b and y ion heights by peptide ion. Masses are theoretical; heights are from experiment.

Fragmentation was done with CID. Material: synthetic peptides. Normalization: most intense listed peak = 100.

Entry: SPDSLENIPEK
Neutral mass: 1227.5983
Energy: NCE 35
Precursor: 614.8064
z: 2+
Mass|height [%]|Annotation
185.092|5|b2
276.155|5|y2
300.119|14|b3
365.193|1|y6++
373.208|100|y3
387.151|12|b4
421.735|3|y7++
465.251|7|y8++
486.292|43|y4
500.235|41|b5
522.764|15|y9++
571.290|68|y10++
600.335|37|y5
629.278|10|b6
729.378|62|y6
743.321|19|b7
842.462|27|y7
856.405|58|b8
929.494|24|y8
953.457|6|b9
1044.521|24|y9
1082.500|23|b10
1141.573|1|y10

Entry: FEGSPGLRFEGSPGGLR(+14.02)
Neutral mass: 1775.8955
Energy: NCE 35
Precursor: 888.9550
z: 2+
Mass|height [%]|Annotation
277.118|1|b2
416.262|1|y4
496.253|2|b9++
513.314|8|y5
545.294|2|y10++
600.346|2|y6
601.836|2|y11++
630.346|1|y12++
657.368|23|y7
678.873|11|y13++
681.328|1|b13++
709.839|1|b14++
722.389|4|y14++
738.349|1|b15++
750.900|100|y15++
786.410|10|y8
794.891|2|b16++
815.421|1|y16++
844.431|23|b8
933.479|15|y9
991.500|2|b9
1120.542|18|b10
1177.564|2|b11
1264.596|9|b12
1361.648|2|b13
1418.670|2|b14
1475.691|2|b15
1588.775|8|b16

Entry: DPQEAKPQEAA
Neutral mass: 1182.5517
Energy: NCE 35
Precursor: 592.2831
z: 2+
Mass|height [%]|Annotation
213.087|1|b2
290.135|1|y3
341.146|3|b3
470.188|21|b4
486.243|9|y9++
512.241|17|b9++
515.246|21|y5
534.770|15|y10++
541.225|40|b5
547.759|100|b10++
643.341|17|y6
669.320|12|b6
714.378|22|y7
766.373|4|b7
843.421|13|y8
894.432|8|b8
971.479|2|y9
1023.474|11|b9

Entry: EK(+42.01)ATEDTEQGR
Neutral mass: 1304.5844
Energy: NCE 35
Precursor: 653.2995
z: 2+
Mass|height [%]|Annotation
232.140|25|y2
300.155|12|b2
301.145|1|b5++
353.162|67|y6++
360.199|38|y3
371.193|12|b3
409.182|2|b7++
417.683|5|y7++
472.240|6|b4
473.704|1|b8++
489.242|34|y4
503.725|5|y9++
537.733|2|b9++
566.244|10|b10++
588.778|6|y10++
590.289|41|y5
601.283|6|b5
705.316|100|y6
716.310|5|b6
817.357|6|b7
834.359|69|y7
935.406|86|y8
946.400|5|b8
1006.444|96|y9
1074.459|4|b9

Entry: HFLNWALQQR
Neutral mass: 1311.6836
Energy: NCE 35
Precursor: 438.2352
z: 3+
Mass|height [%]|Annotation
175.119|1|y1
216.122|2|y3++
272.664|15|y4++
303.178|10|y2
308.182|8|y5++
349.674|10|b5++
385.193|100|b6++
401.222|3|y6++
431.236|31|y3
441.735|2|b7++
505.764|2|b8++
512.262|6|b4
544.320|79|y4
569.793|3|b9++
615.357|7|y5
698.341|21|b5
769.378|21|b6
882.462|1|b7

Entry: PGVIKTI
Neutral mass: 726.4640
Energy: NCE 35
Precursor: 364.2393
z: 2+
Mass|height [%]|Annotation
132.102|23|y1
155.081|55|b2
233.150|60|y2
248.168|2|b5++
254.150|79|b3
287.202|2|y5++
298.692|62|b6++
315.713|2|y6++
367.234|22|b4
474.329|49|y4
495.329|100|b5
573.397|36|y5
596.377|21|b6
630.419|80|y6

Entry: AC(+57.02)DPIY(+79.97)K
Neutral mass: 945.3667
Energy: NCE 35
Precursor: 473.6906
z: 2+
Mass|height [%]|Annotation
232.075|29|b2
300.643|2|y4++
347.102|33|b3
390.142|6|y2
438.172|22|y6++
444.155|1|b4
503.227|2|y3
557.239|3|b5
600.279|72|y4
715.306|100|y5
800.268|3|b6

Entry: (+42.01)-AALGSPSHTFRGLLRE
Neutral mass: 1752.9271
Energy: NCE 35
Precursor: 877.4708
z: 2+
Mass|height [%]|Annotation
298.176|11|b3
304.162|3|y2
355.198|14|b4
417.246|2|y3
442.230|4|b5
496.288|2|y8++
506.248|1|b10++
530.330|3|y4
539.282|2|b6
564.817|8|y9++
584.299|4|b11++
587.351|25|y5
608.333|4|y10++
612.810|4|b12++
626.314|5|b7
656.860|21|y11++
669.352|10|b13++
700.376|7|y12++
725.894|16|b14++
728.886|14|y13++
743.452|3|y6
763.373|7|b8
785.428|9|y14++
803.944|100|b15++
820.947|6|y15++
864.421|4|b9
890.521|2|y7
991.568|2|y8
1011.489|3|b10
1167.591|13|b11
1224.612|3|b12
1312.712|2|y11
1337.696|4|b13
1450.780|6|b14

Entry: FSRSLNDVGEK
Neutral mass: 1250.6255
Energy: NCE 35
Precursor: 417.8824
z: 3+
Mass|height [%]|Annotation
147.113|5|y1
216.626|5|y4++
235.108|5|b2
239.624|1|b4++
274.140|3|y5++
296.166|10|b5++
331.161|15|y6++
333.177|100|y3
353.188|13|b6++
387.703|8|y7++
391.209|4|b3
410.701|39|b7++
432.245|40|y4
460.235|9|b8++
478.241|3|b4
488.746|4|b9++
509.270|33|y9++
547.272|40|y5
553.267|64|b10++
591.325|16|b5
661.315|27|y6
705.368|6|b6
820.395|13|b7
919.463|1|b8

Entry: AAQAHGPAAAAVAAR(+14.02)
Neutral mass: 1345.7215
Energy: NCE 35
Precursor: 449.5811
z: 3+
Mass|height [%]|Annotation
143.081|3|b2
189.135|4|y1
215.642|7|y4++
240.122|2|b5++
251.161|6|y5++
260.172|23|y2
268.632|8|b6++
271.140|10|b3
286.679|7|y6++
317.159|3|b7++
322.198|4|y7++
331.209|70|y3
342.177|3|b4
352.677|5|b8++
357.716|2|y8++
388.196|19|b9++
406.243|7|y9++
423.714|84|b10++
430.277|100|y4
434.754|8|y10++
459.233|69|b11++
479.236|2|b5
501.314|44|y5
503.283|3|y11++
508.767|80|b12++
536.258|5|b6
538.802|5|y12++
544.286|28|b13++
572.352|13|y6
579.804|5|b14++
602.831|7|y13++
638.349|1|y14++
643.389|2|y7
704.347|5|b8
775.385|9|b9
846.422|6|b10
917.459|8|b11

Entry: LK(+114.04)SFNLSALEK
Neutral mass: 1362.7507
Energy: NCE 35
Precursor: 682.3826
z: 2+
Mass|height [%]|Annotation
276.155|3|y2
356.229|17|b2
389.239|4|y3
443.261|7|b3
460.277|5|y4
461.256|1|y8++
547.309|12|y5
590.330|2|b4
625.841|30|y10++
660.393|8|y6
704.373|2|b5
774.436|10|y7
817.457|5|b6
904.489|2|b7
921.504|19|y8
975.526|4|b8
1008.536|100|y9
1088.610|4|b9
1217.652|4|b10

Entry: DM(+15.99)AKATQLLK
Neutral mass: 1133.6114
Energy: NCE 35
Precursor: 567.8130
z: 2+
Mass|height [%]|Annotation
260.197|9|y2
263.070|18|b2
317.647|2|b6++
334.107|13|b3
373.281|10|y3
381.676|4|b7++
401.263|4|y7++
436.782|10|y8++
438.218|10|b8++
462.202|4|b4
494.760|4|b9++
501.340|11|y4
510.300|100|y9++
533.239|7|b5
602.387|21|y5
634.286|4|b6
673.424|61|y6
762.345|12|b7
801.519|24|y7
872.556|36|y8
875.429|26|b8
988.513|29|b9